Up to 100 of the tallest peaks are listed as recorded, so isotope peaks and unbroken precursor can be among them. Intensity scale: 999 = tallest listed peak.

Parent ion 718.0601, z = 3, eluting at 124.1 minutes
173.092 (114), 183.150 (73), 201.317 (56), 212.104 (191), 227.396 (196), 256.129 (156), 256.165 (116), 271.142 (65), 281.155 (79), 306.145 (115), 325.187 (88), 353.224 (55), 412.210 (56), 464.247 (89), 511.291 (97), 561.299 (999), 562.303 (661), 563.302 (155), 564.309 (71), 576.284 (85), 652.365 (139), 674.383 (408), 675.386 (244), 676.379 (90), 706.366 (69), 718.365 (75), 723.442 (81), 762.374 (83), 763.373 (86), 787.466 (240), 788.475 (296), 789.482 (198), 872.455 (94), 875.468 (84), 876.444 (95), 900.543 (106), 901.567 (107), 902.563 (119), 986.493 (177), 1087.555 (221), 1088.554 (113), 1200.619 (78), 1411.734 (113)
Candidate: TATVGVVIPNITNGYFSSLAK
Match confidence: 90%
Modified residues: none
Explained intensity: 24%
Backbone bonds with an ion: 7 of 20
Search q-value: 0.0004
Source protein: Catabolite control protein A (ccpA, A0A0H2ZQ65)
Organism: Streptococcus pneumoniae
Precursor neutral mass: 2151.158 Da
Labelled peaks:
- 1087.555: y10
- 986.493: y9
- 256.129: b3-H2O
- 652.365: y6
- 256.165: internal-VGV
- 173.092: b2
- 1411.734: y13
- 1088.554: y10 iso1
- 511.291: b6-H2O
- 872.455: y8
- 325.187: internal-IPN
- 723.442: b8-H2O
- 1200.619: y11
- 706.366: y13++

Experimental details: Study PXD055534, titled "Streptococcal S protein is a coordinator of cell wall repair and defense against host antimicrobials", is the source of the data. Source organism: Streptococcus pneumoniae D39. Experimental condition: strain: D39; material: cell lysate; medium: C+Y medium; time: exponential phase (OD600 0.2); extract: GFP-Trap pull-down. Digestion enzyme: trypsin. The peptides were measured on Orbitrap Exploris 480.